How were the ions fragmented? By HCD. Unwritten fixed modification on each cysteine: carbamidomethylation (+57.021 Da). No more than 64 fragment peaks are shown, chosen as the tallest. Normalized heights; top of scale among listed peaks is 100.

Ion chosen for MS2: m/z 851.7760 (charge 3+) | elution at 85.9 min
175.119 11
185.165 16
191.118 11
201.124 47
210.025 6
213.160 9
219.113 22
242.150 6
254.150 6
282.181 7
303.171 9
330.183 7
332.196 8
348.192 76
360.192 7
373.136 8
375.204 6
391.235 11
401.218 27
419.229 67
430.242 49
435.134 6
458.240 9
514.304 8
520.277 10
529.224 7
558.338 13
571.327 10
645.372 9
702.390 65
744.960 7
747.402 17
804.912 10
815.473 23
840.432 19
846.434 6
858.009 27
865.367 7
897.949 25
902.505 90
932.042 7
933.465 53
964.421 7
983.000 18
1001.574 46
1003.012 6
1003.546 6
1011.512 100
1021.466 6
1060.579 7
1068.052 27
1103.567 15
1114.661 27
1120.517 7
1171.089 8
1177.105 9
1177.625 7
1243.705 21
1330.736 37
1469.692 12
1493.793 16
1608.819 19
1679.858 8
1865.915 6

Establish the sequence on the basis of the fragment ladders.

The uncharged mass of the precursor at m/z 851.7760 (3+) is 2552.306 Da.

y-ion ladder, read starting at the C-terminus, from H2O plus a proton (19.018):
y1 175.119: +156.101 = R
y(n) 430.242: +255.123 = a stretch that the mass alone does not identify
y(n) 558.338: +128.096 = K
y(n) 645.372: +87.034 = S
y(n) 702.390: +57.018 = G
y(n) 815.473: +113.083 = L/I
y(n) 902.505: +87.032 = S
y(n) 1001.574: +99.069 = V
y(n) 1114.661: +113.087 = L/I
y(n) 1243.705: +129.044 = E
y(n) 1330.736: +87.031 = S
y(n) 1493.793: +163.057 = Y
y(n) 1608.819: +115.026 = D
y(n) 1679.858: +71.039 = A
y(n) 1865.915: +186.057 = maybe A + D, or E + G; order not shown
Beyond the last y ion, up to the whole peptide (MH+): 687.40 = a stretch that the mass alone does not identify

b ions, from the N-terminus, starting at a proton (1.007):
b2 201.124: +200.117 = maybe L/I + S, or T + V; order not shown
b3 348.192: +147.068 = F
b4 419.229: +71.037 = A

Between the cleavages of b 419.229 and y 1865.915, by the precursor mass: 269.18 = maybe L/I + R; order not shown

The steps fix [200.117 Da]FA[269.18 Da][186.057 Da]ADYSELVSLGSK[255.123 Da]R, where a mass stands for residues that they leave open. Leu and Ile weigh the same, so both are written L.

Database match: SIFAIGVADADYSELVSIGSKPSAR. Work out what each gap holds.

Gap 200.117 -> SI (200.116)
Gap 269.18 -> IGV (269.174)
Gap 186.057 -> AD (186.064)
Gap 255.123 -> PSA (255.122)
The peptide's calculated mass is 2552.312 Da.

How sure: 0.99
Peak annotations: y1 175.119; y4 430.242; y5 558.338; y6 645.372; y7 702.390; y8 815.473; y9 902.505; y10 1001.574; y11 1114.661; y12 1243.705; y13 1330.736; y14 1493.793; y14^2 747.402; y15 1608.819; y15^2 804.912; y16 1679.858; y16^2 840.432; y17^2 897.949; y18 1865.915; y18^2 933.465; y19^2 983.000; y20^2 1011.512; y21^2 1068.052; y22^2 1103.567; y23^2 1177.105; b2 201.124; b3 348.192; b4 419.229; b3-H2O 330.183; b4-H2O 401.218; b5-H2O 514.304; b6-H2O 571.327; a4 391.235; internal-LV-CO 185.165; internal-FA-CO 191.118; internal-LV 213.160; internal-FA 219.113; internal-AIG 242.150; internal-IFA 332.196; internal-ADAD 373.136